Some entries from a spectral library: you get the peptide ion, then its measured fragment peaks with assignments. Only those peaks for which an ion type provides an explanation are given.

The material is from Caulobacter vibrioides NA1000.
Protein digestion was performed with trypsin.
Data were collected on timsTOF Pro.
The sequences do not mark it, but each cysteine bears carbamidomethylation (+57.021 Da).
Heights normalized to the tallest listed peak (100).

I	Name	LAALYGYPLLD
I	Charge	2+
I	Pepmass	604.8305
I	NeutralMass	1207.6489
Ion m/z;Int.;annotation
752.40;100;b7
457.27;73;y4
962.53;27;b9
341.25;24;a4
247.13;14;y2
504.32;11;a5
256.16;11;b3
840.40;10;y7
571.33;9;b6-H2O
532.31;9;b5
369.25;9;b4
How sure: very likely

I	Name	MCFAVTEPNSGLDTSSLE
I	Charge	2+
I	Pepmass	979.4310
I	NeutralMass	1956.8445
Ion m/z;Int.;annotation
1119.51;100;y11
821.33;75;b7-H2O
609.25;49;b5
839.34;42;b7
510.18;26;b4
710.30;17;b6
435.21;16;y4
439.15;13;b3
651.28;13;y6
1307.55;11;b12
1248.58;11;y12
581.26;10;a5
379.14;10;internal-CFA
261.14;9;y2
692.30;9;b6-H2O
330.16;8;y3-H2O
821.39;7;y8
292.08;7;b2
682.31;7;a6
How sure: near certain

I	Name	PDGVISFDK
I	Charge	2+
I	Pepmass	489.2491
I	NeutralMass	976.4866
Ion m/z;Int.;annotation
977.49;100;precursor
880.44;97;y8
409.21;55;y3
609.32;53;y5
496.24;29;y4
270.11;25;b3
357.21;8;internal-GVIS
How sure: near certain

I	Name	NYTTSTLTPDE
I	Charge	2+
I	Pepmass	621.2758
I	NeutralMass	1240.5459
Ion m/z;Int.;annotation
360.14;100;y3
461.18;27;y4
763.37;11;b7-H2O
864.40;10;b8-H2O
668.29;6;b6
278.12;6;b2
650.28;6;b6-H2O
250.11;5;a2
379.16;5;b3
675.32;5;y6
480.21;4;b4
882.43;4;b8
865.38;3;b8-NH3
How sure: near certain

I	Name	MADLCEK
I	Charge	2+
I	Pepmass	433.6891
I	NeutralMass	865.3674
Ion m/z;Int.;annotation
735.33;100;y6
664.29;82;y5
549.27;43;y4
436.19;40;y3
318.11;11;b3
389.15;9;internal-DLC
646.28;7;y5-H2O
460.18;5;internal-ADLC
258.14;4;y2-H2O
419.16;3;y3-NH3
276.16;3;y2
How sure: near certain